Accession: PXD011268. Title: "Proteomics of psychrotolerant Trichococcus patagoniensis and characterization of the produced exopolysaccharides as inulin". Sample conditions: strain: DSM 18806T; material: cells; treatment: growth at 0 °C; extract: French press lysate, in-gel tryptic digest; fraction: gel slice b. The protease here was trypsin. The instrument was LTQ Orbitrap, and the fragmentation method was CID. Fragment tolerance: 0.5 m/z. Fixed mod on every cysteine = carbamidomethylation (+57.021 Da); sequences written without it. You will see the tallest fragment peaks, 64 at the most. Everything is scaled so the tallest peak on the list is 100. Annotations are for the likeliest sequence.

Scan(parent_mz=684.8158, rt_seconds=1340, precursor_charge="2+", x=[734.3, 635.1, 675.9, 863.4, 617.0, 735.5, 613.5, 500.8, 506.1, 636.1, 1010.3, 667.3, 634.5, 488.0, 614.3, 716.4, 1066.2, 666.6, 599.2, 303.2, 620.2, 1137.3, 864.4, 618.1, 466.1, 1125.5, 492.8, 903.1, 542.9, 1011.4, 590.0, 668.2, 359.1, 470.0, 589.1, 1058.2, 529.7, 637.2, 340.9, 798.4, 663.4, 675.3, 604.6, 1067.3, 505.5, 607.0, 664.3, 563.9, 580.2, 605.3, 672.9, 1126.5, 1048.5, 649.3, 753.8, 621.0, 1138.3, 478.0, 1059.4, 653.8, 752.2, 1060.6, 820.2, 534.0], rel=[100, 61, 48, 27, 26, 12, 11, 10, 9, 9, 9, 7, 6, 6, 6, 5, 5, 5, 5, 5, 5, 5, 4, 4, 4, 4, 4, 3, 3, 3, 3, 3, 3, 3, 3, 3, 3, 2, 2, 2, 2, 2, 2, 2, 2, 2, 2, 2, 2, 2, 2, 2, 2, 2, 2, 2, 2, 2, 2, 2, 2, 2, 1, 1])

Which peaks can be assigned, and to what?
y3 (303.2); y4 (466.1); y5 (580.2); y7 (734.3); y8 (863.4); y9 (1010.3); y10 (1125.5); y11++ (613.5); b4 (359.1); b5 (506.1); b6 (635.1); b10 (1066.2); b11 (1137.3); y6-NH3 (620.2); b4-H2O (340.9); b6-H2O (617.0); p-H2O++ (675.9); b6-H2O isotope (618.1); b6 isotope (636.1); y7 isotope (735.5); y8 isotope (864.4); y9 isotope (1011.4); b10 isotope (1067.3); y10 isotope (1126.5); b11 isotope (1138.3)

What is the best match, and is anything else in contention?
AATDFEPGNYAGR
Assignment confidence: 99%